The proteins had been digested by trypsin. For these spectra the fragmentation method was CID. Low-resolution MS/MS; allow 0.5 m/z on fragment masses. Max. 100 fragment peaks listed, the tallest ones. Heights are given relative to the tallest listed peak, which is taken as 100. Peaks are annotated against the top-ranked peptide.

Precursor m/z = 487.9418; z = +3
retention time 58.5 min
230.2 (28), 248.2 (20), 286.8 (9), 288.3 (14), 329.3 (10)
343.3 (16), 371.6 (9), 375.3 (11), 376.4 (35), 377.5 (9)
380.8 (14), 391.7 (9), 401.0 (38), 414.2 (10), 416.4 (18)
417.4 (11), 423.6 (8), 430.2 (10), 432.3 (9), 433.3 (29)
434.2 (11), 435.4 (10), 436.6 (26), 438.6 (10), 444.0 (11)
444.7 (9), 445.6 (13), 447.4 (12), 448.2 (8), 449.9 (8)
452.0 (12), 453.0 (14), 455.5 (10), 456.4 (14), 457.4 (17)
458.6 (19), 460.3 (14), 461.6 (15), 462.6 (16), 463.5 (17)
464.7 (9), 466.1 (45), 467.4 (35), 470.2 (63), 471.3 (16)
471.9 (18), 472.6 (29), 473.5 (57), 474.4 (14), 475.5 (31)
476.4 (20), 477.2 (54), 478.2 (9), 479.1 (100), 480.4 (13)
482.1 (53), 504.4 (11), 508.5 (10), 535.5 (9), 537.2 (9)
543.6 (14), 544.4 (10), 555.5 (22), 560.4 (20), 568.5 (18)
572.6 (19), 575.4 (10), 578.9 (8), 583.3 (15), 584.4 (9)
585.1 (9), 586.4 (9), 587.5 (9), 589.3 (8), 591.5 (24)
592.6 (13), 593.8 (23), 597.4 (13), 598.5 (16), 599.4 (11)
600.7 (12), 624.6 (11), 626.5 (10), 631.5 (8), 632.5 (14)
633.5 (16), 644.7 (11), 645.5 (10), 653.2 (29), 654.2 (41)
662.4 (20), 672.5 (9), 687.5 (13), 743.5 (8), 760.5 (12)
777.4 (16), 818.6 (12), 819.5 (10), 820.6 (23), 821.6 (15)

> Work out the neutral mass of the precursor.
1460.804 Da, from (m/z − 1.00728) × 3.

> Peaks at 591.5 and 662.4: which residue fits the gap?
Gap 70.9: alanine (A), residue mass 71.0.

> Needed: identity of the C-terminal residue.
Arginine, R.

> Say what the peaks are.
y2+ +LR	288.3
y3+ +S	375.3
y4+ +E	504.4
y5+ +S	591.5
y6+ +A	662.4
y7+ +D	777.4
y9++ +K[+229.1629]L	624.6
b3+ +VDK[+229.1629]	572.6
b5++ +LD	401.0
b10++	644.7
precursor-H2O+++	482.1

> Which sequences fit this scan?
VDK[+229.1629]LDASESLR
Confidence: 99%
Alternatives: none close

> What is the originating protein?
Clathrin heavy chain 1 (Cltc, Q68FD5), residues 1610 to 1620 (not unique: other genes encoding it, 1).

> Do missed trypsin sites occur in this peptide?
1; cleavage was missed after K3.